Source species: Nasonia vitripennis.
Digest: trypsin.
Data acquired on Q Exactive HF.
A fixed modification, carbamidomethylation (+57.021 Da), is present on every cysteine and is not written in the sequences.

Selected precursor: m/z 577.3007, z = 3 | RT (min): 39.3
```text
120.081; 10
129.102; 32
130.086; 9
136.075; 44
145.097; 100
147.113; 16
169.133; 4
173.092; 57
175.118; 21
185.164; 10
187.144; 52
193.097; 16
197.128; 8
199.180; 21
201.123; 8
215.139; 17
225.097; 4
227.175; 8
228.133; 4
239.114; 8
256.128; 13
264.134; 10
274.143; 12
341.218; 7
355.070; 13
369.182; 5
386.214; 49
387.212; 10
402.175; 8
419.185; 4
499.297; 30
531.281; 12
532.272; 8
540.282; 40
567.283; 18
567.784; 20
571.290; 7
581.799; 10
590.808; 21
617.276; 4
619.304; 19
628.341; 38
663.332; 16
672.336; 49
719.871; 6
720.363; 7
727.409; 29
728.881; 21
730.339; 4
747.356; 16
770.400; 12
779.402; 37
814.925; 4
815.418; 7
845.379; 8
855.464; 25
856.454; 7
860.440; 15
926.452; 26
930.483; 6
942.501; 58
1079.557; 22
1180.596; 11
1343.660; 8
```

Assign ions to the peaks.
y1: 175.118
y3: 386.214
y4: 499.297
y5: 628.341
y6: 727.409
y7: 855.464
y8: 942.501
y9: 1079.557
y9^2: 540.282
y10: 1180.596
y10^2: 590.808
y11: 1343.660
y11^2: 672.336
y12^2: 728.881
y13^2: 779.402
y14^2: 814.925
b2: 173.092
y3-NH3: 369.182
y9-H2O^2: 531.281
y10-H2O^2: 581.799
y11-H2O^2: 663.332
y12-H2O^2: 719.871
y12-NH3^2: 720.363
y13-H2O^2: 770.400
b3-H2O: 256.128
b5-H2O: 532.272
a2: 145.097
precursor-H2O^3: 571.290
internal-TI-CO: 187.144
internal-TI-H2O: 197.128
internal-TI: 215.139
internal-HS: 225.097
internal-QV: 228.133
internal-TH: 239.114
internal-YTH: 402.175
imm. Y: 136.075

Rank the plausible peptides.
TATIYTHSQVELPNR [99%]